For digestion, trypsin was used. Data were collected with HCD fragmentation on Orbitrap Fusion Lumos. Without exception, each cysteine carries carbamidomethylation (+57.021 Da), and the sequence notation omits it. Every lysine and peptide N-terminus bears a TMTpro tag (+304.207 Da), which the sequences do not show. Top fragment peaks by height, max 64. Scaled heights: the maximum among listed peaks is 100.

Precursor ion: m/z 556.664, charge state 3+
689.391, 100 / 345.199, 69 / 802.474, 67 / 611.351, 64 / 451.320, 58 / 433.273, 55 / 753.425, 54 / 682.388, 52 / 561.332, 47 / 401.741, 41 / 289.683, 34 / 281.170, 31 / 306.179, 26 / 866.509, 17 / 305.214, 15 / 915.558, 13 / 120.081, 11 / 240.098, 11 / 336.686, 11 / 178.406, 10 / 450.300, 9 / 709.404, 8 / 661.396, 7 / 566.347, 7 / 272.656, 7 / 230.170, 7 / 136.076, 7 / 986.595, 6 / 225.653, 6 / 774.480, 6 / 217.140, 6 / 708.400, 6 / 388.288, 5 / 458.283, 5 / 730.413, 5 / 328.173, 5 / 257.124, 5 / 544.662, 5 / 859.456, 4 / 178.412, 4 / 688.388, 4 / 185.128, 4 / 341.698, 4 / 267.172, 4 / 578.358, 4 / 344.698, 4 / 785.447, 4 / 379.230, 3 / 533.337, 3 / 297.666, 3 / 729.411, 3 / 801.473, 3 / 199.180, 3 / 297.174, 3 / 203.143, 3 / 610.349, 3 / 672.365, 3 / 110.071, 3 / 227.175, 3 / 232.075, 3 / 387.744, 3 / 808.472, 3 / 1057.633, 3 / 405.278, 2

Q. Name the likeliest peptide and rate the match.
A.
1. QQQLLAACK - 0.99

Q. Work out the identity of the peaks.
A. y1 +K 451.320, y2 +C 611.351, y2^2 306.179, y3 +A 682.388, y3^2 341.698, y4 +A 753.425, y5 +L 866.509, b1 +Q 433.273, b2 +Q 561.332, b3 +Q 689.391, b4 +L 802.474, b5 +L 915.558, b6 +A 986.595, b7 +A 1057.633, y2-NH3^2 297.666, b3-NH3 672.365, b4-NH3 785.447, a1 405.278, a2 533.337, a3 661.396, a4 774.480, internal-LA 185.128, internal-LL-CO 199.180, internal-LL 227.175, internal-AC 232.075, internal-QQ 257.124, whole tag 305.214

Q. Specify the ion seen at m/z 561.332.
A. m/z 561.332: b2, the first 2 residues (QQ), charge 1+.

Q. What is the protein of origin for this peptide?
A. Arf-GAP with GTPase, ANK repeat and PH domain-containing protein 2 (AGAP2, Q99490), residues 572 to 580.

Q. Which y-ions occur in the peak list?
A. y1, y2, y3, y4 and y5.